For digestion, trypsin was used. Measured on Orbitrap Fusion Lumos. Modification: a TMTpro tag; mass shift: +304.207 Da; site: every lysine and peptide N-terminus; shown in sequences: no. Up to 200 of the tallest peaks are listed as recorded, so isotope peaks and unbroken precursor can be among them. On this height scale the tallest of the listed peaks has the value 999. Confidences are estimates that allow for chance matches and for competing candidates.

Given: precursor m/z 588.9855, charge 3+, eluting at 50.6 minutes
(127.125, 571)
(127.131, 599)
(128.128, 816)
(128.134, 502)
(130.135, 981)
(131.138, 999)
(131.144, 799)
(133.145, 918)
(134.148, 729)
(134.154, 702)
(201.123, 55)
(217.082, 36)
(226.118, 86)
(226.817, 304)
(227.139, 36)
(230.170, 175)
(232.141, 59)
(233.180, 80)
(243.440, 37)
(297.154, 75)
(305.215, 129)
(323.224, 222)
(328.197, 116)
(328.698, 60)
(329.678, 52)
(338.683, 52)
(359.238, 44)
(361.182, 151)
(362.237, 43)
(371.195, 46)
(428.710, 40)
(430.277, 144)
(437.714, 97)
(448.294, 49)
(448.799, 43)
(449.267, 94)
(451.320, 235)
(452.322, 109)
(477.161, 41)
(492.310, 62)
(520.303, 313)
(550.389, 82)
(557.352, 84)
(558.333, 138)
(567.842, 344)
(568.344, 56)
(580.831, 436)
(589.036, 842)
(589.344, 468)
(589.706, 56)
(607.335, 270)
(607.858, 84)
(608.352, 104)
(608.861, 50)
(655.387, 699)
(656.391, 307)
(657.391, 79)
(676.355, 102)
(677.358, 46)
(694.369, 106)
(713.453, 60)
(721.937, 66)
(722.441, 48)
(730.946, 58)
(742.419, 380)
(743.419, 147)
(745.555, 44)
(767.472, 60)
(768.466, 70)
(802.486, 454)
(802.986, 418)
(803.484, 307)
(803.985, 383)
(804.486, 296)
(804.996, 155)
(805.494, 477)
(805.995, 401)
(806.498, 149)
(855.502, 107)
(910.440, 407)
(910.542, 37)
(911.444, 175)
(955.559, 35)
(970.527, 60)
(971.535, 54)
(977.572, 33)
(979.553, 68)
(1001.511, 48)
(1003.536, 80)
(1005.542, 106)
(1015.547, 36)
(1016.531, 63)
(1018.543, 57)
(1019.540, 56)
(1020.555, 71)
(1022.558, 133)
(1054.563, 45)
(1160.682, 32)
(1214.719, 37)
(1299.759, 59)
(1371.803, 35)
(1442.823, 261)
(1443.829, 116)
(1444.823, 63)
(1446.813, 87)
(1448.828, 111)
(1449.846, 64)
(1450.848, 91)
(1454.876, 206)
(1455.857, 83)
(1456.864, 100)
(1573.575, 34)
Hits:
1. GSASSTDLSPQAIAR 99%
PTMs: only the fixed ones | Chemical formula: C67[13C]7H126N20[15N]2O27 | Precursor mass error: +0.5 ppm | Bonds covered: 12 of 14 | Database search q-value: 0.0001 | Neutral mass: 1763.935 Da | Order not fixed by the main ion series: I13-R15
Peaks accounted for:
131.138,reporter
130.135,reporter
133.145,reporter
128.128,reporter
131.144,reporter
134.148,reporter
134.154,reporter
655.387,y6
127.131,reporter
127.125,reporter
128.134,reporter
910.440,b7
742.419,y7
520.303,b3
656.391,y6 iso1
607.335,b4
911.444,b7 iso1
743.419,y7 iso1
430.277,y4
558.333,y5
305.215,cleaved tag
328.197,y6(2+)
855.502,y8
694.369,b5
676.355,b5-18
449.267,b2
657.391,y6 iso2
297.154,int. PQA
492.310,a3
328.698,y6(2+) iso1
970.527,y9
971.535,y9 iso1
677.358,b5-18 iso1
359.238,y3
362.237,b1